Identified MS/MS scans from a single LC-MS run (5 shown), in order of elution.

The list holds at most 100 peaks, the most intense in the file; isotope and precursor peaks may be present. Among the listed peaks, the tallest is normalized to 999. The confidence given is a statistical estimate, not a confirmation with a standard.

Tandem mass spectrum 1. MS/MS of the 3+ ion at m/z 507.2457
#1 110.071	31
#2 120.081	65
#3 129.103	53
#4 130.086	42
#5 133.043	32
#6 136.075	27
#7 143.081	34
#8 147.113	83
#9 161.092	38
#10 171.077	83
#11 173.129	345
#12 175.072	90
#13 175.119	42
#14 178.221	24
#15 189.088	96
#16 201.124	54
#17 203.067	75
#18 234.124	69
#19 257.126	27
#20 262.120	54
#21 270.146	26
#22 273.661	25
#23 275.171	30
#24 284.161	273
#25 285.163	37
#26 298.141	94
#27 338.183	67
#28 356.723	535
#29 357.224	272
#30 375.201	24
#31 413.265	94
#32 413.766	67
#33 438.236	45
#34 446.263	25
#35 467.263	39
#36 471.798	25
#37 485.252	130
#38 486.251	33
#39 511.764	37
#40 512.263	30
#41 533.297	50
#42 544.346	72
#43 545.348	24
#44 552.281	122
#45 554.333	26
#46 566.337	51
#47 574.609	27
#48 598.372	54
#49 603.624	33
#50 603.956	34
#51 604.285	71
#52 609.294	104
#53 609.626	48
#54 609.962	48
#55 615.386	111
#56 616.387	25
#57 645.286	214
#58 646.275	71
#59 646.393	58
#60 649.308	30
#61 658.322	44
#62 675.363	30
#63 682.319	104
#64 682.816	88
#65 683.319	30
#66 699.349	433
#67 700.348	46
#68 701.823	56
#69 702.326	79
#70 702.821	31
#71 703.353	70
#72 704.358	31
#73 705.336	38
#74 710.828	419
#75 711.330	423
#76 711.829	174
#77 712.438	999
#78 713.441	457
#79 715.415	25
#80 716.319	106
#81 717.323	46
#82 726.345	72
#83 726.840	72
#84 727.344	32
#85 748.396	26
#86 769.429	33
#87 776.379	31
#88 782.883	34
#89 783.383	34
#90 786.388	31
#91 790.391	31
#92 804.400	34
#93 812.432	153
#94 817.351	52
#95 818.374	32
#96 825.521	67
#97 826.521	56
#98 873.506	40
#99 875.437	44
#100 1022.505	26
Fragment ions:
mz,ion
175.12,y1+ +R
338.18,y2+ +Y
485.25,y3+ +F
645.29,y4+ +C[Carbamidomethyl]
716.32,y5+ +A
682.32,y10++
710.83,y11++ +G
703.35,b6+
804.40,b7+ +T
875.44,b8+ +A
701.82,y11-H2O++
786.39,b7-H2O+
129.10,a2+
120.08,imm F
133.04,imm C(cam)
136.08,imm Y
486.25,y3+ M+1
682.82,y10++ M+1
683.32,y10++ M+2
702.33,y11-H2O++ M+1
704.36,b6+ M+1
711.33,y11++ M+1
711.83,y11++ M+2
717.32,y5+ M+1
Proposed peptide: VGNRFETAC[Carbamidomethyl]FYR
Assignment confidence: very high
Probable co-eluting peptide: DSLFNYQK, charge 2, m/z 507.75; its peaks: y1+ 147.11, b2+ 203.07, y2+ 275.17, y3+ 438.24, y4+ 552.28, y5+ 699.35, y6+ 812.43

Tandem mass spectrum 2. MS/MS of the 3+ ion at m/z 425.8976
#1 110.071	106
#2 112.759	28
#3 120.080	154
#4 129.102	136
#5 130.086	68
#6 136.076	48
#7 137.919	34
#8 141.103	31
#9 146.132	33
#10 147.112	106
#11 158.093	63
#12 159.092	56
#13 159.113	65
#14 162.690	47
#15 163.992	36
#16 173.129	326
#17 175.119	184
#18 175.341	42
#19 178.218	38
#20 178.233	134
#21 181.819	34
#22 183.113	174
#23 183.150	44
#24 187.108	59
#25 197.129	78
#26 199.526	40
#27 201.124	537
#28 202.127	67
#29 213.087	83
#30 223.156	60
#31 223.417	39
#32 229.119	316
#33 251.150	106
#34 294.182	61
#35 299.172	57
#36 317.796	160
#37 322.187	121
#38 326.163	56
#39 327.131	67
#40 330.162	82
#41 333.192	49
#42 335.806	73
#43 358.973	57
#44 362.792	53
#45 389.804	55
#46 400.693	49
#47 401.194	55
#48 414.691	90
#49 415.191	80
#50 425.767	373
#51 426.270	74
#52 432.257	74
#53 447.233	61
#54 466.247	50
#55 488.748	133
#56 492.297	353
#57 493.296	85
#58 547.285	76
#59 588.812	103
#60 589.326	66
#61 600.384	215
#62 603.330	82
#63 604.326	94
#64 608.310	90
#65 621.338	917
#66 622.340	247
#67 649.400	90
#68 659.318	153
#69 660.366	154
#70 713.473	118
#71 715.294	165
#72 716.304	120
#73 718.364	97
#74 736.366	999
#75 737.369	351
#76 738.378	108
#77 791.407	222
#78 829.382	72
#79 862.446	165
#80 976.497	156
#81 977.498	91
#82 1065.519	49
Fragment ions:
mz,ion
147.11,y1+ +K
432.26,y3+ +RE
547.29,y4+ +D
660.37,y5+ +L
791.41,y6+ +M
862.45,y7+ +A
976.50,y8+ +N
488.75,y8++
588.81,y10++ +SL
187.11,b2+ +VS
129.10,y1-H2O+
130.09,y1-NH3+
159.11,a2+
977.50,y8+ M+1
Proposed peptide: VSLNAMLDREK
Assignment confidence: very high

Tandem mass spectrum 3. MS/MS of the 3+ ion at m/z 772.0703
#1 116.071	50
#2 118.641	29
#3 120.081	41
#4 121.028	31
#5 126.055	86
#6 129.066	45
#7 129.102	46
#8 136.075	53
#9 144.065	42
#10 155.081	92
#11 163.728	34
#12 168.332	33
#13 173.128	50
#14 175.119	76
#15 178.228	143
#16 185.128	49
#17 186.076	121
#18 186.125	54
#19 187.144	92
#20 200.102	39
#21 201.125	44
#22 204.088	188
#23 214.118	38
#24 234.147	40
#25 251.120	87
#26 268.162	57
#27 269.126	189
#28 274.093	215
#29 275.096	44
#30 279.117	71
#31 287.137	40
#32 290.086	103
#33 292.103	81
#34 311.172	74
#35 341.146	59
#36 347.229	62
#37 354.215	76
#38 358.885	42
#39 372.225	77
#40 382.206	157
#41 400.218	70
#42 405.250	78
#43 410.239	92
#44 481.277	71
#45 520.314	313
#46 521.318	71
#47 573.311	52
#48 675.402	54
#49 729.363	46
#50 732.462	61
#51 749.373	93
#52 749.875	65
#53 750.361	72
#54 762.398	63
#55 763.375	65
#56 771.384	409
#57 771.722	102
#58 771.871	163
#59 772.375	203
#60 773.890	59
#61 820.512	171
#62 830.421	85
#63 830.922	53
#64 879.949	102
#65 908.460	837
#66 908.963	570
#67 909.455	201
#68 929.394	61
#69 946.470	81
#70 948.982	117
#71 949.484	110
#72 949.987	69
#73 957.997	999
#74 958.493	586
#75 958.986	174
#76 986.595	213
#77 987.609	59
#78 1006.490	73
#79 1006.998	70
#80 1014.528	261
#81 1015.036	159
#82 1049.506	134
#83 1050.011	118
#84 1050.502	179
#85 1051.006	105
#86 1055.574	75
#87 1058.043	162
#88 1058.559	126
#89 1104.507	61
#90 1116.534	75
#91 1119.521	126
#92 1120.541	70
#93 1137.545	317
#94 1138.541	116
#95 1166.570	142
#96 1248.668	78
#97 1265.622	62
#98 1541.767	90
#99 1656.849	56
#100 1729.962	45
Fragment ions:
mz,ion
347.23,y3+ +TVK
675.40,y6+ +SLQ
986.60,y9+ +PTI
1248.67,y11+ +FD
830.42,y14++ +NC[Carbamidomethyl]H
879.95,y15++ +V
908.46,y16++ +G
958.00,y17++ +V
1014.53,y18++ +I
1058.04,y19++ +S
129.07,b2+ +AG
200.10,b3+ +A
287.14,b4+ +S
400.22,b5+ +I
129.10,y1-H2O+
948.98,y17-H2O++
269.13,b4-H2O+
382.21,b5-H2O+
481.28,b6-H2O+
1049.51,b11-NH3+
372.23,a5+
173.13,int SI-CO
186.13,int VN-CO
201.13,int SI
214.12,int VN
120.08,imm F
830.92,y14++ M+1
908.96,y16++ M+1
949.48,y17-H2O++ M+1
949.99,y17-H2O++ M+2
958.49,y17++ M+1
1015.04,y18++ M+1
Proposed peptide: AGASIVGVNC[Carbamidomethyl]HFDPTISLQTVK
Assignment confidence: very high

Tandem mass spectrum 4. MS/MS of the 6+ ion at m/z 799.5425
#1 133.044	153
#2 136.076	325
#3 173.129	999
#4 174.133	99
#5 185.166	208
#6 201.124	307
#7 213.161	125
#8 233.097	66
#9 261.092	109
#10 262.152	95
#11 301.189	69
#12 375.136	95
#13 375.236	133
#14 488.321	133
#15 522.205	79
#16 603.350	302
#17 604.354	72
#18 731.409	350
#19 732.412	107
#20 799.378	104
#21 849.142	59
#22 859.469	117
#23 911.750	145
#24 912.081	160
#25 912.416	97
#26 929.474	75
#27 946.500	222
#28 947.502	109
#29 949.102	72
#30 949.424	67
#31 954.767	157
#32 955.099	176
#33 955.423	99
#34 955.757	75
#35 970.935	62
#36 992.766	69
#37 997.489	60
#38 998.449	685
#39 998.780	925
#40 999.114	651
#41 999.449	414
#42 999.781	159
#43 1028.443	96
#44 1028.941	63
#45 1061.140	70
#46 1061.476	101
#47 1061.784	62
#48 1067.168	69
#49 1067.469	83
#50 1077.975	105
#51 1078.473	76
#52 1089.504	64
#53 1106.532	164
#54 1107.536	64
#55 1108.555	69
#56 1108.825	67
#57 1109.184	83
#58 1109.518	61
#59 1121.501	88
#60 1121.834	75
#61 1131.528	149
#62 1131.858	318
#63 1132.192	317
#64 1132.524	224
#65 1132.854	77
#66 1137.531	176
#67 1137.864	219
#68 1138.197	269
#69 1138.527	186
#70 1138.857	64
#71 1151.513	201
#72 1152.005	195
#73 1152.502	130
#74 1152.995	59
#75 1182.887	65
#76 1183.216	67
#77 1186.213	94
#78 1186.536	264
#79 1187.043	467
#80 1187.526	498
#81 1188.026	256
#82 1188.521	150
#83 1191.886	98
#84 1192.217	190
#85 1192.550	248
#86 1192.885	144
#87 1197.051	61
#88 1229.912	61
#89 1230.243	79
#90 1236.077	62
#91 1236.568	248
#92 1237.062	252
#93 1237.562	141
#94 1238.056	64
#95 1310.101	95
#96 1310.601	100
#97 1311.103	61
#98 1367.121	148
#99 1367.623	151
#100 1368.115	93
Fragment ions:
mz,ion
262.15,y2+ +SR
375.24,y3+ +L
488.32,y4+ +I
603.35,y5+ +D
731.41,y6+ +Q
859.47,y7+ +Q
946.50,y8+ +S
1106.53,y9+ +C[Carbamidomethyl]
213.16,b2+ +LV
1137.53,b29+++
1191.89,b30+++ +Y
929.47,y8-NH3+
1089.50,y9-NH3+
1310.10,b22-NH3++
1367.12,b23-H2O++
185.17,a2+
133.04,imm C(cam)
136.08,imm Y
604.35,y5+ M+1
732.41,y6+ M+1
947.50,y8+ M+1
1107.54,y9+ M+1
1137.86,b29+++ M+1
1138.20,b29+++ M+2
1138.53,b29+++ M+3
1192.22,b30+++ M+1
1192.55,b30+++ M+2
1192.89,b30+++ M+3
1310.60,b22-NH3++ M+1
1311.10,b22-NH3++ M+2
1367.62,b23-H2O++ M+1
1368.12,b23-H2O++ M+2
Proposed peptide: LVMDVAHIHEEC[Carbamidomethyl]C[Carbamidomethyl]KGNVLEC[Carbamidomethyl]LQDGERVMSYIC[Carbamidomethyl]SQQDILSR
Assignment confidence: high

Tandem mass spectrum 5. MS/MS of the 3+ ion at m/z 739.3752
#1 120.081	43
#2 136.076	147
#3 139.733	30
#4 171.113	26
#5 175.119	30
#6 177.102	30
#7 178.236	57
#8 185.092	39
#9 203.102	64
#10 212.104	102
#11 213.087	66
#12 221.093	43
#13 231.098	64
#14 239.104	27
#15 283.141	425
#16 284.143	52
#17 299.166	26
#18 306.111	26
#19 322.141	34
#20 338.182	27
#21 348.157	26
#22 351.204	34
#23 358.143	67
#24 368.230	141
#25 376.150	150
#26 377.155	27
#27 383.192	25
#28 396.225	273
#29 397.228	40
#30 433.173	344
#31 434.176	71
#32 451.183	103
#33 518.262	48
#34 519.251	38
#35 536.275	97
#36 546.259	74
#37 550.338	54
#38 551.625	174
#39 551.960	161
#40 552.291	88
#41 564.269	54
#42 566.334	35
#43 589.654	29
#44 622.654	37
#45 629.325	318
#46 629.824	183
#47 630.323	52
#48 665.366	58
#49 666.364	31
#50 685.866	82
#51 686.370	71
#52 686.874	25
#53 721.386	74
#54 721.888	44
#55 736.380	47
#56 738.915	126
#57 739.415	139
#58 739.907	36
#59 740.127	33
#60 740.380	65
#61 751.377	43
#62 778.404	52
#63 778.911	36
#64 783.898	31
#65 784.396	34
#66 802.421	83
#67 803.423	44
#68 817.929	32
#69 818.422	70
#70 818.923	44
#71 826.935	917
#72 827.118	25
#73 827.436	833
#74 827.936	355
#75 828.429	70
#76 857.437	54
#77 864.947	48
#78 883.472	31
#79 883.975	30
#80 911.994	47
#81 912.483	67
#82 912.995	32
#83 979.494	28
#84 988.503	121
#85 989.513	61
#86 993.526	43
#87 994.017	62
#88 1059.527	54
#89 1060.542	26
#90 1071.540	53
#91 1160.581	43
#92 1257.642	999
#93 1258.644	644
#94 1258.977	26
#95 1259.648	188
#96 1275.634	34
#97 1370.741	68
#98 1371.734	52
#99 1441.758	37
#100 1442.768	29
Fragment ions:
mz,ion
175.12,y1+ +R
338.18,y2+ +Y
550.34,y4+ +LV
665.37,y5+ +D
802.42,y6+ +H
988.50,y7+ +W
1059.53,y8+ +A
1160.58,y9+ +T
1257.64,y10+ +P
629.33,y10++
1370.74,y11+ +L
685.87,y11++
1441.76,y12+ +A
721.39,y12++
778.40,y13++ +N
826.94,y14++ +P
883.47,y15++ +L
911.99,y16++ +G
993.53,y17++ +Y
231.10,b2+ +ET
451.18,b4+ +YG
564.27,b5+ +L
817.93,y14-H2O++
818.42,y14-NH3++
213.09,b2-H2O+
376.15,b3-H2O+
433.17,b4-H2O+
546.26,b5-H2O+
203.10,a2+
536.28,a5+
171.11,int GL
212.10,int PN
221.09,int YG
283.14,int PNA
322.14,int TYG
396.23,int LPNA
136.08,imm Y
284.14,int PNA M+1
377.16,b3-H2O+ M+1
397.23,int LPNA M+1
434.18,b4-H2O+ M+1
629.82,y10++ M+1
630.32,y10++ M+2
666.36,y5+ M+1
686.37,y11++ M+1
686.87,y11++ M+2
721.89,y12++ M+1
778.91,y13++ M+1
803.42,y6+ M+1
818.92,y14-NH3++ M+1
827.44,y14++ M+1
827.94,y14++ M+2
883.98,y15++ M+1
989.51,y7+ M+1
1258.64,y10+ M+1
1259.65,y10+ M+2
1371.73,y11+ M+1
1442.77,y12+ M+1
Proposed peptide: ETYGLPNALPTAWHDLVYR
Assignment confidence: very high

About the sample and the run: Digested with trypsin. For these measurements the instrument was Orbitrap Fusion Lumos and fragmentation was done by HCD.